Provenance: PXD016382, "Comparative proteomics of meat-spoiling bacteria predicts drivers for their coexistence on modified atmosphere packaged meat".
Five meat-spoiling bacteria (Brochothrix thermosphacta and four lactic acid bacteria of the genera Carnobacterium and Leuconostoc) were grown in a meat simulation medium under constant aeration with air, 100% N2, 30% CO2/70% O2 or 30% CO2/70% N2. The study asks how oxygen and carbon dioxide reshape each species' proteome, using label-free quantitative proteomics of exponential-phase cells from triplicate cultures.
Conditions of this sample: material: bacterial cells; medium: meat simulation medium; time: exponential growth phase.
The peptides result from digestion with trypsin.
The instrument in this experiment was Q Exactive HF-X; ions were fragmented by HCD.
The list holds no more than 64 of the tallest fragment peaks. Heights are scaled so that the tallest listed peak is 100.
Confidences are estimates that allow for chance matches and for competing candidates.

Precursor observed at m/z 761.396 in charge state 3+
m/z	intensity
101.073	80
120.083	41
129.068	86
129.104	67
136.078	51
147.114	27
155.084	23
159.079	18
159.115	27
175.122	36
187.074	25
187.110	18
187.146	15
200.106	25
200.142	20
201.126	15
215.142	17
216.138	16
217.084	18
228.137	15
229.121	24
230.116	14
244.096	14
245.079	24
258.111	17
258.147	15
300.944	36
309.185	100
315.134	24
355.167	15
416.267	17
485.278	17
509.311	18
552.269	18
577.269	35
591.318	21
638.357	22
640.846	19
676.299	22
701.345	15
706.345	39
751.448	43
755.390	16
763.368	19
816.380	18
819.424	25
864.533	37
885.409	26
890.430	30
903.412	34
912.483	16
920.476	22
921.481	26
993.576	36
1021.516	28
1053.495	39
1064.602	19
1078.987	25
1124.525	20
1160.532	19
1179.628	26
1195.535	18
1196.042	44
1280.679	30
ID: DESKGAIDSVTDAEIIEAYKK
Posterior probability: 99%
Modified residues: none | Molecular formula: C98H160N24O38 | Intensity explained: 32% | Stretches of unproven order: D1-E2, S3-I7, A18-K20
Matched peaks:
mz,ion
147.114,y1+
509.311,y4+
638.357,y5+
751.448,y6+
864.533,y7+
993.576,y8+
1064.602,y9+
1179.628,y10+
1280.679,y11+
640.846,y11++
245.079,b2+
701.345,b7+
816.380,b8+
903.412,b9+
552.269,b11++
129.104,y1-H2O+
885.409,b9-H2O+
217.084,a2+
755.390,prec-H2O+++
136.078,Imm-Y